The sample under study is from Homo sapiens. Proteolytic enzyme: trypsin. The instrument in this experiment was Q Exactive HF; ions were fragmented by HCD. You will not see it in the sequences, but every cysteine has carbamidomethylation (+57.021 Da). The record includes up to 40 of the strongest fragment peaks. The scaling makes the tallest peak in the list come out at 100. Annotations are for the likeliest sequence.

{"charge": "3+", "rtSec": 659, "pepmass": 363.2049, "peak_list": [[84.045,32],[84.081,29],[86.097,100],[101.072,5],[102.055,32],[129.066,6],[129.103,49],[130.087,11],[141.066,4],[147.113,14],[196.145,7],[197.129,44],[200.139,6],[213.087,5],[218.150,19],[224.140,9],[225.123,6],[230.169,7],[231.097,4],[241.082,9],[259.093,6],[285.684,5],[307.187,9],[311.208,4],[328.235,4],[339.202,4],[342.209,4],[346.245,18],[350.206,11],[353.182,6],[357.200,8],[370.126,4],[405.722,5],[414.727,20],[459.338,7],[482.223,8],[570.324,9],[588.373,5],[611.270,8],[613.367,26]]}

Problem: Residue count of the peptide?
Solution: It contains 9 residues.

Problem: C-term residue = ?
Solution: Lysine [K].

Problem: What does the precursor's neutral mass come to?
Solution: 1086.593 Da, from (m/z − 1.00728) × 3.

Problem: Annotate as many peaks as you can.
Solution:
ion	m/z
y1 +K	147.113
y2 +A	218.150
y3 +K	346.245
y4^2 +I	230.169
y5 +E	588.373
y1-H2O	129.103
y1-NH3	130.087
y2-H2O	200.139
y3-H2O	328.235
y5-H2O^2	285.684
y6-H2O^2	350.206
y7-H2O^2	414.727
b2-H2O	224.140
b2-NH3	225.123
b3-H2O	353.182
b4-H2O	482.223
b5-H2O	611.270
a1	101.072
p-H2O^3	357.200
int EE-CO	231.097
int EE-H2O	241.082
int EE	259.093
imm(E-H2O)	84.045
imm(K-NH3)	84.081
imm(L/I)	86.097
imm(E)	102.055

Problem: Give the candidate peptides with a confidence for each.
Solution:
  QLEEEIKAK: firm

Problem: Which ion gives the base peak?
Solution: m/z 86.097, ion imm(L/I), the immonium ion of leucine or isoleucine.

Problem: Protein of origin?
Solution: Myosin-2 (MYH2, Q9UKX2), residues 1324 to 1332; number of other genes with the same peptide: 1.

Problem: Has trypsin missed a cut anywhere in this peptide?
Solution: 1, located after K7.